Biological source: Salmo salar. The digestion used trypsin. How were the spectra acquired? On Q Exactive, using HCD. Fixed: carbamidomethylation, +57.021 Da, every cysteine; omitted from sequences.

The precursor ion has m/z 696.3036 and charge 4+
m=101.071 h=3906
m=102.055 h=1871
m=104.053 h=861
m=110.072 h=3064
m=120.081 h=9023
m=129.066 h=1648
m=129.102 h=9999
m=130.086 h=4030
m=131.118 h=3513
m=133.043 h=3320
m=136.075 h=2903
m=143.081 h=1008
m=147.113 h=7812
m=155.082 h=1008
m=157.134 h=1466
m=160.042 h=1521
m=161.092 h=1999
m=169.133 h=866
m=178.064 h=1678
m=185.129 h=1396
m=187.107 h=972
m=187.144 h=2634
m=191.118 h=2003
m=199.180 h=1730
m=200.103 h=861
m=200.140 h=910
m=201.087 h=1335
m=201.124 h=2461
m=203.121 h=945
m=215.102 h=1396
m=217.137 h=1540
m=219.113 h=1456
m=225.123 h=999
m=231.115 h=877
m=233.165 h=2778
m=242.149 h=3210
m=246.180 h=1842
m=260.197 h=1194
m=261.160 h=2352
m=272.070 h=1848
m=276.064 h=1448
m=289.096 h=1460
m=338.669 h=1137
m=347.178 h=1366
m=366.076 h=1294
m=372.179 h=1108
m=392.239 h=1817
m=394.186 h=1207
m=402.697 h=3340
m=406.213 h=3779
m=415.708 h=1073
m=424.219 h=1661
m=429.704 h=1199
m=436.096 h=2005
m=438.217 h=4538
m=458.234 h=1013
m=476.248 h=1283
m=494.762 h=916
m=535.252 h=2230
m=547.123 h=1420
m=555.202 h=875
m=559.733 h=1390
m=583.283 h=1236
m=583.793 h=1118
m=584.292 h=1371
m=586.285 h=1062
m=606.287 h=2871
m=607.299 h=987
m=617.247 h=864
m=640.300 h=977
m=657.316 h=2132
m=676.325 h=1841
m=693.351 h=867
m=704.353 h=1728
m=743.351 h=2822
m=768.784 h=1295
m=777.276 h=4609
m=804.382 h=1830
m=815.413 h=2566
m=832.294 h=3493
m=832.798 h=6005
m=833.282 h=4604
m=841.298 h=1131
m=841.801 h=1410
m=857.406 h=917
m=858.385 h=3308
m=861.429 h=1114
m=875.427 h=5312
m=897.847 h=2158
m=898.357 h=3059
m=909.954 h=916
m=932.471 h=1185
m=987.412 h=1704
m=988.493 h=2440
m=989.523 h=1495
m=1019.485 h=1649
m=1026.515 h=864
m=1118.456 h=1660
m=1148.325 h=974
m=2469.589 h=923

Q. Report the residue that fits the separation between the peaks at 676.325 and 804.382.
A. Gap of 128.057 observed, consistent with residue mass 128.059 for glutamine (Q).

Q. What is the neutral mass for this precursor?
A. 2781.185 Da, which is the difference m/z − 1.00728 multiplied by 4.

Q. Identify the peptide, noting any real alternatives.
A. FAKEAEQALLQCCDMEDHAECVK (prob. 0.99)

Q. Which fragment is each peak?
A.
mz,ion
101.071,immonium Q
102.055,immonium E
104.053,immonium M
110.072,immonium H
120.081,immonium F
129.102,y(1)-H2O
130.086,y(1)-NH3
133.043,immonium C(cam)
147.113,y(1)
157.134,internal AL-CO
185.129,internal AL
191.118,a(2)
200.103,internal QA
200.140,internal AK
201.087,internal EA
219.113,b(2)
242.149,internal LQ
246.180,y(2)
276.064,internal CD
289.096,internal QC
338.669,b(6)++
372.179,y(6)++
394.186,b(7)-NH3++
402.697,b(7)++
406.213,y(3)
429.704,b(8)-NH3++
436.096,internal CCD
438.217,b(8)++
458.234,b(4)-H2O
476.248,b(4)
494.762,b(9)++
535.252,y(4)
559.733,y(9)++
606.287,y(5)
617.247,y(10)++
676.325,b(6)
743.351,y(6)
777.276,y(12)++
804.382,b(7)
832.294,y(13)-H2O++
832.798,y(13)-NH3++
841.298,y(13)++
841.801,y(13)++ isotope
857.406,b(8)-H2O
858.385,y(7)
875.427,b(8)
897.847,y(14)++
987.412,y(8)
988.493,b(9)
1118.456,y(9)

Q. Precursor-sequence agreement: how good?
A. The m/z should be 696.3039 in theory, so the error is -0.5 ppm.

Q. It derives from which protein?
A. Albumin 1 (alb1, P21848), residues 369 to 391 (shared; other genes: 1).

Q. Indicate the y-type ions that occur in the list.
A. y1, y2, y3, y4, y5, y6, y7, y8, y9, y10, y12, y13 and y14.

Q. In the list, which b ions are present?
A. b2, b4, b6, b7, b8 and b9.